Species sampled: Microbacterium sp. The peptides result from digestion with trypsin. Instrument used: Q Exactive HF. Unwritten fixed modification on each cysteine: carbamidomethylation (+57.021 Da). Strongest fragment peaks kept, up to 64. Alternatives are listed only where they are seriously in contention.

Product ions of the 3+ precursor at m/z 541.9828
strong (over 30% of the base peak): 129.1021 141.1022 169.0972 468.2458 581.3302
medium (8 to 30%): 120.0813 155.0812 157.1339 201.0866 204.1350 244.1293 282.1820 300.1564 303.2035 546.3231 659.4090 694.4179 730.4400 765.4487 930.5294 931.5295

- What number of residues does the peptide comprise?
  16 amino acid residues.

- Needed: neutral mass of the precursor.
  1622.927 Da, obtained as 3 × (m/z − 1.00728).

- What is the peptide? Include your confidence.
  PAIGELIAEAIDKVGK
Match confidence: 0.99

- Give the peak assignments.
  - 129.10: y1-H2O
- 141.10: a2
- 169.10: b2
- 201.09: int(AE)
- 204.14: y2
- 244.13: int(DK)
- 282.18: b3
- 300.16: int(IGE)
- 303.20: y3
- 468.25: b5
- 546.32: y5
- 581.33: b6
- 659.41: y6
- 694.42: b7
- 730.44: y7
- 765.45: b8
- 930.53: y9
- 931.53: y9 13C

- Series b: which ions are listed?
  b2, b3, b5, b6, b7 and b8.

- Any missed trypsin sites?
  1 altogether: after K13.

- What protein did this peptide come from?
  Chaperonin GroEL (groL1, A0A4Y3QIR6, Microbacterium testaceum), residues 154 to 169 (shared; other genes: 4).